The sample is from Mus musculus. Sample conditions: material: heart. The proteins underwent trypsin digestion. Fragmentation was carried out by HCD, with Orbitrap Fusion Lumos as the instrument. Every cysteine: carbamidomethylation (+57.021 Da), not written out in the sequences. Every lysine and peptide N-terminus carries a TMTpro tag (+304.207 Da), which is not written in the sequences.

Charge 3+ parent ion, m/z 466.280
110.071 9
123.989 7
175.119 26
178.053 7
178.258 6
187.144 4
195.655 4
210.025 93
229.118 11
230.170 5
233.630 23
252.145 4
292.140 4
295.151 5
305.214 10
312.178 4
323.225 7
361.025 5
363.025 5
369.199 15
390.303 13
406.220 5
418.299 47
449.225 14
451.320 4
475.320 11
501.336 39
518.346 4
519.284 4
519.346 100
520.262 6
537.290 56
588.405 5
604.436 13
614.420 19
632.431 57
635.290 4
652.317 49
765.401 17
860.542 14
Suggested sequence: ITIIDAPGHR, probability 99%
Formula: C56[13C]7H106N16[15N]2O17; Calculated monoisotopic mass: 1395.8159 Da; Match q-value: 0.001; From protein: Elongation factor 1-alpha 2 (Eef1a2, P62631); Protein positions: 87-96; Neutral mass: 1395.818 Da; Order taken from the database: none
Fragment ions: b2 519.346 | b3 632.431 | y5 537.290 | y6 652.317 | b1 418.299 | b2-18 501.336 | y1 175.119 | y4^2+ 233.630 | b3-18 614.420 | y7 765.401 | y3 369.199 | y4-17 449.225 | b5 860.542 | a1 390.303 | a3 604.436 | ID internal 229.118 | whole tag 305.214 | imm(H) 110.071 | y5-17 520.262 | y2-17 295.151 | y6-17 635.290 | y2 312.178 | PGH internal 292.140